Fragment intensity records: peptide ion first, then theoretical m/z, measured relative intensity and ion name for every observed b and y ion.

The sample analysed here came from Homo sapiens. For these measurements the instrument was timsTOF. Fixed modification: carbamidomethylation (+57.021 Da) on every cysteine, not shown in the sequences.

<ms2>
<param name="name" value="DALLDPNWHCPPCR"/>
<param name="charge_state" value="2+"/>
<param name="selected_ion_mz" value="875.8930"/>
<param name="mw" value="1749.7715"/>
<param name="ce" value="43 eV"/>
<moz>300.155 432.202 528.266 529.255 689.286 826.345 1012.424 1126.467 1222.531 1223.520 1338.547</moz>
<int>73 28 65 56 100 43 48 51 37 52 27</int>
<annotation>"b3" "y3" "b5" "y4" "y5" "y6" "y7" "y8" "b10" "y9" "y10"</annotation>
</ms2>

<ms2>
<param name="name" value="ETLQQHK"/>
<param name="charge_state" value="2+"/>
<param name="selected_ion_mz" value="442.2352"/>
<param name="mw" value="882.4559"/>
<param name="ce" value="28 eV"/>
<moz>284.172 344.182 412.230 472.240 540.289 600.299 653.373 737.358 754.421</moz>
<int>68 100 50 48 51 34 70 55 50</int>
<annotation>"y2" "b3" "y3" "b4" "y4" "b5" "y5" "b6" "y6"</annotation>
</ms2>

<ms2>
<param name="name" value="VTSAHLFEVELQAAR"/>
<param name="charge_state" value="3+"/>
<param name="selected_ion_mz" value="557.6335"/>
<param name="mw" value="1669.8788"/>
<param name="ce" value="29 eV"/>
<moz>223.130 445.252 492.761 496.251 558.336 609.336 687.378 735.889 786.412 885.446 915.489 984.515 1175.642</moz>
<int>52 33 54 45 100 33 54 65 60 60 30 21 9</int>
<annotation>"y4(2+)" "y4" "b9(2+)" "b5" "y5" "b6" "y6" "y13(2+)" "y14(2+)" "b8" "y8" "b9" "y10"</annotation>
</ms2>

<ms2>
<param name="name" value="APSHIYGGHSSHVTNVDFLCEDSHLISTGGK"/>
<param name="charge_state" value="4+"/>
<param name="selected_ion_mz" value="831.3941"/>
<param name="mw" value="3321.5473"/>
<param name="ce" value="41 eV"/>
<moz>449.235 506.272 562.320 616.284 652.301 665.818 669.336 675.404 773.363 783.378 812.462 822.898 880.411 899.495 920.437 953.945 1014.521 1094.501 1143.564 1256.053 1545.719</moz>
<int>85 25 53 100 25 93 59 65 57 39 44 42 52 87 9 61 34 61 33 74 42</int>
<annotation>"y5" "b5" "y6" "b12(2+)" "y12(2+)" "b13(2+)" "b6" "y7" "b15(2+)" "b8" "y8" "b16(2+)" "b17(2+)" "y9" "b9" "b18(2+)" "y10" "b11" "y11" "b23(2+)" "b15"</annotation>
</ms2>

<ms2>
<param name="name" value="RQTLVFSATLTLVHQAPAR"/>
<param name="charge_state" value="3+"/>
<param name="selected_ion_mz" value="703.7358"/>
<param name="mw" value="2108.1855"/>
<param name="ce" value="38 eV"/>
<moz>340.185 389.720 414.246 446.262 499.299 542.305 553.327 598.367 603.851 666.388 679.363 745.436 778.432 784.451 832.468 848.481 891.516 903.505 992.564 1004.552 1105.648 1277.732</moz>
<int>75 50 61 65 48 34 51 100 79 35 93 45 34 57 35 26 34 15 42 42 40 24</int>
<annotation>"y6(2+)" "y7(2+)" "y4" "y8(2+)" "b4" "y5" "y10(2+)" "b5" "y11(2+)" "b12(2+)" "y6" "b6" "y7" "b14(2+)" "b7" "b15(2+)" "y8" "b8" "y9" "b9" "y10" "y12"</annotation>
</ms2>

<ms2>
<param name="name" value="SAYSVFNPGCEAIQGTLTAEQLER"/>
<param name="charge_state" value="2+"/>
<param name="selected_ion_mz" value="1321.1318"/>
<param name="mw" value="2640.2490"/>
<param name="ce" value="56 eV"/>
<moz>409.172 417.246 545.304 655.309 745.384 769.352 846.432 923.426 959.516 1083.456 1117.585 1358.727</moz>
<int>49 92 45 35 75 56 21 78 61 15 100 49</int>
<annotation>"b4" "y3" "y4" "b6" "y6" "b7" "y7" "b9" "y8" "b10" "y10" "y12"</annotation>
</ms2>

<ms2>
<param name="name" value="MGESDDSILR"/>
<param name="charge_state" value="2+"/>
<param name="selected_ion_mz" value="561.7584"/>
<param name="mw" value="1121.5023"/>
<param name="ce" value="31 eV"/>
<moz>288.203 318.112 401.287 405.144 488.319 520.171 603.346 718.373 805.405 934.448 991.469</moz>
<int>46 33 32 26 77 24 83 51 99 50 100</int>
<annotation>"y2" "b3" "y3" "b4" "y4" "b5" "y5" "y6" "y7" "y8" "y9"</annotation>
</ms2>

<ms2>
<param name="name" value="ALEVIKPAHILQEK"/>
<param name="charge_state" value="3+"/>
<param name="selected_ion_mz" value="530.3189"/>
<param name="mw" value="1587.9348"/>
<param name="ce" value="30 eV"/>
<moz>276.155 314.171 384.224 404.214 413.239 468.269 480.287 517.298 532.317 588.859 630.382 638.393 702.914 751.471 759.456 767.441 838.478 935.531 959.567 1063.626 1176.710</moz>
<int>28 36 18 23 17 89 24 34 61 34 24 27 69 15 18 4 15 100 17 41 28</int>
<annotation>"y2" "b3" "y6(2+)" "y3" "b4" "y8(2+)" "b9(2+)" "y4" "y9(2+)" "y10(2+)" "y5" "y11(2+)" "y12(2+)" "b7" "y13(2+)" "y6" "y7" "y8" "b9" "y9" "y10"</annotation>
</ms2>

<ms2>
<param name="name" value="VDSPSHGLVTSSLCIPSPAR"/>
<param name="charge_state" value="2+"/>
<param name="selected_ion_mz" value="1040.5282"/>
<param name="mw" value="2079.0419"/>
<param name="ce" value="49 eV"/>
<moz>527.294 623.278 680.300 793.384 892.452</moz>
<int>85 97 100 55 45</int>
<annotation>"y5" "b6" "b7" "b8" "b9"</annotation>
</ms2>

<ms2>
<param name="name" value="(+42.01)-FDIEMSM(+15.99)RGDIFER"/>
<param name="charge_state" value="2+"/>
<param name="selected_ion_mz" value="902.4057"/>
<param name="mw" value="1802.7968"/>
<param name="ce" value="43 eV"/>
<moz>304.162 451.230 564.314 678.280 679.341 765.312 892.464 912.348 1039.499 1126.531 1240.497</moz>
<int>53 100 52 47 24 43 84 16 66 19 42</int>
<annotation>"y2" "y3" "y4" "b5" "y5" "b6" "y7" "b7" "y8" "y9" "b10"</annotation>
</ms2>

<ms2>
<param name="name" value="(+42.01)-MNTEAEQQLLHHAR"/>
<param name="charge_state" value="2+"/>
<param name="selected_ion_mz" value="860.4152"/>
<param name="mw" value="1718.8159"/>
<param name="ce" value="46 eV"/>
<moz>383.215 389.149 518.192 520.274 589.229 633.358 874.501 1002.559 1131.602 1202.639</moz>
<int>97 90 58 61 72 82 63 48 100 62</int>
<annotation>"y3" "b3" "b4" "y4" "b5" "y5" "y7" "y8" "y9" "y10"</annotation>
</ms2>